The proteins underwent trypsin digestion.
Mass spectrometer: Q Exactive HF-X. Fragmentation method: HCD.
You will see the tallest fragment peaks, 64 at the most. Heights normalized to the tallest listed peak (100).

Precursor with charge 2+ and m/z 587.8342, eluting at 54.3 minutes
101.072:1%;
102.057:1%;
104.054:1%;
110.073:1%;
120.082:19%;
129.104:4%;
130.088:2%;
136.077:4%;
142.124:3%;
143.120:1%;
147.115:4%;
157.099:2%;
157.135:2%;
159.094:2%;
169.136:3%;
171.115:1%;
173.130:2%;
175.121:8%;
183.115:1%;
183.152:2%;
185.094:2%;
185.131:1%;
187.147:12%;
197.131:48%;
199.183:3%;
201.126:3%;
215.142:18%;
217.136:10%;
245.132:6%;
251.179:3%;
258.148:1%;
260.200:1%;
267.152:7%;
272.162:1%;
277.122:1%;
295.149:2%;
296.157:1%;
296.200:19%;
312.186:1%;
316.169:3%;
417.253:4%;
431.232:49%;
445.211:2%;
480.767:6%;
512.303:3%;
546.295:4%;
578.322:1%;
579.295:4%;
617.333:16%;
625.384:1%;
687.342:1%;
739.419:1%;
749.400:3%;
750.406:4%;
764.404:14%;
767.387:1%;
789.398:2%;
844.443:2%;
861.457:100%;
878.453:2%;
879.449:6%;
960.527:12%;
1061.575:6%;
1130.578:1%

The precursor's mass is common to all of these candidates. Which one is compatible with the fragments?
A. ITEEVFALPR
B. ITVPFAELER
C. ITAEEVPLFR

B (ITVPFAELER).

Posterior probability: 0.99
Fragment ions: immonium E 102.057; immonium F 120.082; internal-TV-CO 173.130; y1 175.121; internal-TV-H2O 183.115; a2 187.147; b2-H2O 197.131; internal-TV 201.126; b2 215.142; internal-PF-CO 217.136; internal-PF 245.132; b3-H2O 296.200; internal-PFA 316.169; y3 417.253; y7^2 431.232; internal-PFAE 445.211; y8^2 480.767; y4 546.295; y5 617.333; internal-PFAELE 687.342; y6 764.404; y7 861.457; y8 960.527; y9 1061.575